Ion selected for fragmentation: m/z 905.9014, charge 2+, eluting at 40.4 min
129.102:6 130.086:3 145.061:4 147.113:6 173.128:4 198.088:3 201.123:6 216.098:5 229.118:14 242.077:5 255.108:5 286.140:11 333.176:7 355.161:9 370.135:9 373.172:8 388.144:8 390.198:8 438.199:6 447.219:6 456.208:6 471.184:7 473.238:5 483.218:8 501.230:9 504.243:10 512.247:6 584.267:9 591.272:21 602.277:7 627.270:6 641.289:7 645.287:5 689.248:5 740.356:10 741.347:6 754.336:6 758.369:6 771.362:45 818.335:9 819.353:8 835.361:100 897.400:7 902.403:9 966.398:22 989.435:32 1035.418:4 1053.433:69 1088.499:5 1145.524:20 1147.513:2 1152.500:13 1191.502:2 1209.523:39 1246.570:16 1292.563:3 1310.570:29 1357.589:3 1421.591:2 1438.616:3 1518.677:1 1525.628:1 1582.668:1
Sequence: LDGSQTGVSMPM(+15.99)SGNGEK (98%)
PTMs: oxidation on M12 | Monoisotopic mass: 1809.7873 Da | Precursor mass error: +0.5 ppm | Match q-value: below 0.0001 | From protein: Sal-like protein 4 (Sall4, Q8BX22) | Protein's organism: Mus musculus | Precursor neutral mass: 1809.788 Da | Residues the ladder does not order: L1-D2, P11-M12, G16-E17
Peak identities: 129.102 [y1-H2O] | 130.086 [y1-NH3] | 145.061 [internal-GS] | 147.113 [y1] | 198.088 [internal-SQ-H2O] | 201.123 [a2] | 216.098 [internal-SQ] | 229.118 [b2] | 286.140 [b3] | 333.176 [y3] | 355.161 [b4-H2O] | 373.172 [b4] | 388.144 [internal-DGSQ] | 447.219 [y4] | 473.238 [a5] | 483.218 [b5-H2O] | 501.230 [b5] | 504.243 [y5] | 584.267 [b6-H2O] | 591.272 [y6] | 602.277 [b6] | 641.289 [b7-H2O] | 740.356 [b8-H2O] | 741.347 [b8-NH3] | 754.336 [y15-H2O(2+)] | 758.369 [b8] | 771.362 [y8-CH4SO] | 818.335 [y8-NH3] | 835.361 [y8] | 902.403 [y9-CH4SO] | 966.398 [y9] | 989.435 [y10-CH4SO] | 1035.418 [y10-H2O] | 1053.433 [y10] | 1088.499 [y11-CH4SO] | 1145.524 [y12-CH4SO] | 1152.500 [y11] | 1191.502 [y12-H2O] | 1209.523 [y12] | 1246.570 [y13-CH4SO] | 1292.563 [y13-H2O] | 1310.570 [y13] | 1421.591 [y14-NH3] | 1438.616 [y14] | 1518.677 [y16-CH4SO] | 1582.668 [y16]

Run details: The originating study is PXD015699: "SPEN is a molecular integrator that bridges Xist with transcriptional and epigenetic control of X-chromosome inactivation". Sampled organism(s): Mus musculus. Experimental condition: material: nuclear extract; extract: GFP-trap immunoprecipitate. The protease here was trypsin. The peptide ions were fragmented by HCD; the mass spectrometer was Q Exactive HF-X.